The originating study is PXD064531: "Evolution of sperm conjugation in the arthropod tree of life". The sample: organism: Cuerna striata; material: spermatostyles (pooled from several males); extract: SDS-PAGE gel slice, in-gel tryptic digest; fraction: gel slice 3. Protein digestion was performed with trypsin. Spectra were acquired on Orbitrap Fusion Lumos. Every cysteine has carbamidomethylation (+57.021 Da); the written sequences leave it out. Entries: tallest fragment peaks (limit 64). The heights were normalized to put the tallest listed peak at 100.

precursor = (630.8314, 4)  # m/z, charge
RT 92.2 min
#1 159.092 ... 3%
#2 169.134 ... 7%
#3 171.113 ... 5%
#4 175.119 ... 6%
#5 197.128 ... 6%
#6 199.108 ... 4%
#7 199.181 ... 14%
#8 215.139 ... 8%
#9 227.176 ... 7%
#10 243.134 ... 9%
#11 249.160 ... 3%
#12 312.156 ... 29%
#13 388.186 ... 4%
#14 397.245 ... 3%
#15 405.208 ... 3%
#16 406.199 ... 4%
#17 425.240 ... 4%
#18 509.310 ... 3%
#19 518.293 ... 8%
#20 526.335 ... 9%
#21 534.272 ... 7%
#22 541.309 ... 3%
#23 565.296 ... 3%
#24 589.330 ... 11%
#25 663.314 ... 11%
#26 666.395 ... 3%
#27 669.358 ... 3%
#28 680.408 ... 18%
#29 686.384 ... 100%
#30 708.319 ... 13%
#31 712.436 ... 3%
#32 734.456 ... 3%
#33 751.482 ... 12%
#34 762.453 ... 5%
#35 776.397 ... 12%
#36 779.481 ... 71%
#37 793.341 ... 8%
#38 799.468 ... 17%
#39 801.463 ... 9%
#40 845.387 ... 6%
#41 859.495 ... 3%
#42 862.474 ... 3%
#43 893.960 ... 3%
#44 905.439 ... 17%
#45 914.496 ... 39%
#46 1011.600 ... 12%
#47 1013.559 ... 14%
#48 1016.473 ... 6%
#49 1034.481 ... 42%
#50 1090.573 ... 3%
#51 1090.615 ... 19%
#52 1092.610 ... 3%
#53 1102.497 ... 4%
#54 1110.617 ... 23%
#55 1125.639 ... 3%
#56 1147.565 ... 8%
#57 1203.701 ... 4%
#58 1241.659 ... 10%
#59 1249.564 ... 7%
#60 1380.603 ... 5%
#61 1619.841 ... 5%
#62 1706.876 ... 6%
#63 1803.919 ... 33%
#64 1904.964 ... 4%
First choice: ELYLPTPSWGNHNPIFIHSGLK - strong
Modified residues: none; Formula: C119H174N30O31; Theoretical neutral mass: 2519.2961 Da; Intensity explained: 14%; Cleavages seen: 10 of 21; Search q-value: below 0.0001; Protein: Aspartate aminotransferase, mitochondrial (g.38568, A0A1B6ELQ9); Protein positions: 34-55; Residues the ladder does not order: E1-L2, L4-P5, W9-H12, P14-I15, F16-I17, H18-K22
Annotated peaks: 159.092 -> Imm-W; 215.139 -> a2; 243.134 -> b2; 388.186 -> b3-H2O; 406.199 -> b3; 541.309 -> y5; 801.463 -> y7; 893.960 -> y16-NH3++; 1011.600 -> y9; 1125.639 -> y10; 1619.841 -> y14; 1706.876 -> y15; 1803.919 -> y16; 1904.964 -> y17
Likely interfering peptide: KGINLPGVPVDLPAITER/3 at m/z 630.37, with 175.119 -> y1; 405.208 -> y3; 518.293 -> y4; 526.335 -> b5; 589.330 -> y5; 680.408 -> b7; 686.384 -> y6; 779.481 -> b8; 799.468 -> y7; 914.496 -> y8; 1013.559 -> y9; 1110.617 -> y10; 1203.701 -> b12